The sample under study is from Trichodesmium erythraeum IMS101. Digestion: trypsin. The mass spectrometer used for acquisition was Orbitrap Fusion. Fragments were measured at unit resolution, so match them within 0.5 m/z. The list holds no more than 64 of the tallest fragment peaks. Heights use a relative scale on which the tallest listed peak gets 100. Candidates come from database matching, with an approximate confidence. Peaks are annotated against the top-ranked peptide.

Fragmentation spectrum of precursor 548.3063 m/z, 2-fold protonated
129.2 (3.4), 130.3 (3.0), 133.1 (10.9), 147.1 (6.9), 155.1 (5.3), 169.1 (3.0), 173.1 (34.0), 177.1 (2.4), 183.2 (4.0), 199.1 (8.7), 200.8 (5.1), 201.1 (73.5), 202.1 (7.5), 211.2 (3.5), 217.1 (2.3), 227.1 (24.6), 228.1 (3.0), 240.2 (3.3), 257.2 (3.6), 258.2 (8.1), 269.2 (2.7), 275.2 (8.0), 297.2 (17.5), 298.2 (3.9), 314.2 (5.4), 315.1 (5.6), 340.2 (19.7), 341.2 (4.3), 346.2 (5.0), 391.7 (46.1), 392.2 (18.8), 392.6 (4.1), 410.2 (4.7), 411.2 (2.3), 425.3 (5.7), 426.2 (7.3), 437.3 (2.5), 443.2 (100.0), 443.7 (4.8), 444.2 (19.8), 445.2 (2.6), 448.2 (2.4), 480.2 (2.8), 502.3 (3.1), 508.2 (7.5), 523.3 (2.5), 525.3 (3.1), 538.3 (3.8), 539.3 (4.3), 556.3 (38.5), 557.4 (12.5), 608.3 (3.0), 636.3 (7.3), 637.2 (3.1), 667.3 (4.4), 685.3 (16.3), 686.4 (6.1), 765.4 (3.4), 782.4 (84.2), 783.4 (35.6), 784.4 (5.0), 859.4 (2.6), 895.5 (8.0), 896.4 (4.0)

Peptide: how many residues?
The peptide is 10 residues long.

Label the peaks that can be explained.
y1 (147.1); y2 (275.2); y3 (346.2); y4 (443.2); y5 (556.3); y6 (685.3); y7 (782.4); y7²⁺ (391.7); y8 (895.5); y8²⁺ (448.2); b2 (201.1); b3 (314.2); b4 (411.2); y2-H2O (257.2); y2-NH3 (258.2); y4-H2O (425.3); y4-NH3 (426.2); y5-H2O (538.3); y6-H2O (667.3); y7-NH3 (765.4); a2 (173.1); y5+i (557.4); y6+i (686.4); y7+i (783.4); y8+i (896.4)

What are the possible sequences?
AELPELPAQK (0.99)

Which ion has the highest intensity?
The peak at m/z 443.2 is assigned to y4, which represents the last 4 residues (PAQK), charge 1+.

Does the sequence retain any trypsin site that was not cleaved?
Count: 0.

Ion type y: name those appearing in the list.
y1, y2, y3, y4, y5, y6, y7 and y8.